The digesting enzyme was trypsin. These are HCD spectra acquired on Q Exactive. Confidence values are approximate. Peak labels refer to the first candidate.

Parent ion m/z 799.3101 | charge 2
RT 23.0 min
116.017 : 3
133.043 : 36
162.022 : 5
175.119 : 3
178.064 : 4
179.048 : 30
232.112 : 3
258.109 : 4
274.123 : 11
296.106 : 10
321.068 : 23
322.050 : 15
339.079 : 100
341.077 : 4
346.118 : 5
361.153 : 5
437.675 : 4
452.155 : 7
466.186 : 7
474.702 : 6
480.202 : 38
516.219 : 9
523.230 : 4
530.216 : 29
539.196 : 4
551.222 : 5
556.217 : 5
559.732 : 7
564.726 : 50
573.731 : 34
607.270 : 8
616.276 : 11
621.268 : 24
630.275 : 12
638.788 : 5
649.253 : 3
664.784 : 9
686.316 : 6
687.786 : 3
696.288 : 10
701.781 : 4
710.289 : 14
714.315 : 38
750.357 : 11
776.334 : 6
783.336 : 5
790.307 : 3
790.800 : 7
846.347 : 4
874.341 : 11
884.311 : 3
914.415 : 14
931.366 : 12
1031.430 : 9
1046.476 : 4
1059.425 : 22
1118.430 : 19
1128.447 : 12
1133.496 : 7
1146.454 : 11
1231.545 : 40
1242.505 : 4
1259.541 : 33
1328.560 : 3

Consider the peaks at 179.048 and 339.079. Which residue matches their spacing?
Difference 160.031, in line with cysteine (C) with carbamidomethylation (residue mass 160.031).

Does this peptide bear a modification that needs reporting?
Yes, carbamidomethylation on C1, carbamidomethylation on C6, carbamidomethylation on C11 and carbamidomethylation on C12.

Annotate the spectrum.
179.05  y1+
339.08  y2+
539.20  y4+
884.31  y7+
480.20  b3+
714.32  b5+
874.34  b6+
437.68  b6++
931.37  b7+
466.19  b7++
1059.43  b8+
530.22  b8++
1146.45  b9+
573.73  b9++
1259.54  b10+
630.28  b10++
710.29  b11++
321.07  y2-H2O+
1128.45  b9-H2O+
564.73  b9-H2O++
1242.51  b10-NH3+
621.27  b10-H2O++
701.78  b11-NH3++
133.04  a1+
296.11  a2+
686.32  a5+
846.35  a6+
1031.43  a8+
1231.55  a10+
790.31  precursor-H2O++
790.80  precursor-NH3++
274.12  internal LC[Carbamidomethyl]
346.12  internal C[Carbamidomethyl]GQ
361.15  internal SLC[Carbamidomethyl]

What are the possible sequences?
C[Carbamidomethyl]YRPHC[Carbamidomethyl]GQSLC[Carbamidomethyl]C[Carbamidomethyl] (99%)

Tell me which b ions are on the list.
b3, b5, b6, b7, b8, b9, b10 and b11.

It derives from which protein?
Keratin-associated protein 4-4 (KRTAP4-4, Q9BYR3), residues 155 to 166.

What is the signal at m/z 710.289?
The m/z 710.289 peak is b11++, meaning the first 11 residues (CYRPHCGQSLC), charge 2+.